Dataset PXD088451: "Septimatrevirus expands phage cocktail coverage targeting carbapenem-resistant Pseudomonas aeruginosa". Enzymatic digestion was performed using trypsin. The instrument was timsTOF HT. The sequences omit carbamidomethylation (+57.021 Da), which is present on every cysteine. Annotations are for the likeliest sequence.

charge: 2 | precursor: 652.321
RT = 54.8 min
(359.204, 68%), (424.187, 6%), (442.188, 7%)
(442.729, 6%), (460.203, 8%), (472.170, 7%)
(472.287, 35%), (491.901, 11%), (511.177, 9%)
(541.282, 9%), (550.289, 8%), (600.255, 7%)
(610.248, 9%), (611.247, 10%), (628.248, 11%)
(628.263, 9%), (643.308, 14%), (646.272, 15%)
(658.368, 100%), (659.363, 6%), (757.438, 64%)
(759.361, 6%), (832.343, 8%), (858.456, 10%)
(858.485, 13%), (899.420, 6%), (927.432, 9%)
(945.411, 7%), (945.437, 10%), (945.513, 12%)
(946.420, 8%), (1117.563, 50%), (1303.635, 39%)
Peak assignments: 359.204 = y3; 472.287 = y4; 550.289 = y10-H2O++; 628.263 = b7-H2O; 643.308 = parent-H2O++; 646.272 = b7; 658.368 = y5; 757.438 = y6; 832.343 = b8; 858.485 = y7; 927.432 = b9-H2O; 945.437 = b9; 945.513 = y8; 1117.563 = y10; 1303.635 = parent
Top candidate: GEN(+0.98)GSTVWIPSR - 0.98
Modifications: deamidation on N3; Calculated monoisotopic mass: 1302.6204 Da; Share of listed intensity explained: 76%; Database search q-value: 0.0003